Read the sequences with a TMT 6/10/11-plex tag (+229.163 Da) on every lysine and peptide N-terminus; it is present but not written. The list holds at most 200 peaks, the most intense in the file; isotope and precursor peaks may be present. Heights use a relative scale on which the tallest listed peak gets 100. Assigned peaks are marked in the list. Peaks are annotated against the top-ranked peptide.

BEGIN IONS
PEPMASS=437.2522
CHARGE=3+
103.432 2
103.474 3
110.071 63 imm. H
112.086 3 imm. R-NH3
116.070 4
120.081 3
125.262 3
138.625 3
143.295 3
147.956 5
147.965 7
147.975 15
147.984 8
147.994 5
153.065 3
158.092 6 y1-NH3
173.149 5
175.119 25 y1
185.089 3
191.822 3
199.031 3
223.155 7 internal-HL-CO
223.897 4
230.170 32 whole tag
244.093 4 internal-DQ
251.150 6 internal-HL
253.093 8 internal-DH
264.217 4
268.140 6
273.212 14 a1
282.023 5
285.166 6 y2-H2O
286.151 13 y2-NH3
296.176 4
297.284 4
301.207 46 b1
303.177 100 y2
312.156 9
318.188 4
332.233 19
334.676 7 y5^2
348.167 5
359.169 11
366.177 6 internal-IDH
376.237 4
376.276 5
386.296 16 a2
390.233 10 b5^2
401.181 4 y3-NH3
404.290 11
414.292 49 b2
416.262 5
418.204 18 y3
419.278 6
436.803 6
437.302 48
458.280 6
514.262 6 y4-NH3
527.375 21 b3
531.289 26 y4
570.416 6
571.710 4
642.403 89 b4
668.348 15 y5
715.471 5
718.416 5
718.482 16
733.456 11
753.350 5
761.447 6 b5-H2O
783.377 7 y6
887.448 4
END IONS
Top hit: AIIDHLDQR
Probability correct: 99%
Calculated monoisotopic mass: 1308.7353 Da; Error: -0.4 ppm; Cleavages seen: 8 of 8; Protein match: Rab proteins geranylgeranyltransferase component A (CHML, A0A8I3MQ21); Position in protein: 414-422; Order not shown by the fragments: none

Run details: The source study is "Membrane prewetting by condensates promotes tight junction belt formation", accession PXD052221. Material from Canis lupus familiaris was analysed. Conditions of this sample: strain: MDCK-II. The sample was digested using trypsin. Instrument | Orbitrap Fusion Lumos.